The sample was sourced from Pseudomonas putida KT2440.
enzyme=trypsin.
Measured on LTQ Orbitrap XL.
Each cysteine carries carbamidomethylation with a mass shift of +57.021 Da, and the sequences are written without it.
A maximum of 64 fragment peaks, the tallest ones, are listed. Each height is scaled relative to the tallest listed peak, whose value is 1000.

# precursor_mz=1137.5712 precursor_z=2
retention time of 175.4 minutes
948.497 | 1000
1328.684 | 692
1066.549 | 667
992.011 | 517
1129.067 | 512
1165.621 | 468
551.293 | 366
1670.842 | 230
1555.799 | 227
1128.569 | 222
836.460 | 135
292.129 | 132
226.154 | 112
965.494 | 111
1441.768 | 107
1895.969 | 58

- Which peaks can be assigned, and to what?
  551.29,y5+
836.46,y8+
1066.55,y10+
1165.62,y11+
1328.68,y12+
1441.77,y13+
1555.80,y14+
1670.84,y15+
1895.97,y17+
948.50,y17++
992.01,y18++
292.13,b2+
1128.57,p-H2O++
1129.07,p-NH3++
226.15,internal PK

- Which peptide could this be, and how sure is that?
  * YQSPKDNLYVTEATIGATFR, confident, 99%

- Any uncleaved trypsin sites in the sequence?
  1 (after K5).

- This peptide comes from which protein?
  Lipoprotein (PP_0753, Q88PU5), residues 117 to 136.

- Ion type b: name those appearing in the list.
  b2.

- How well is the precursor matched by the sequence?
  The m/z should be 1137.5737 in theory, so the error is -2.2 ppm.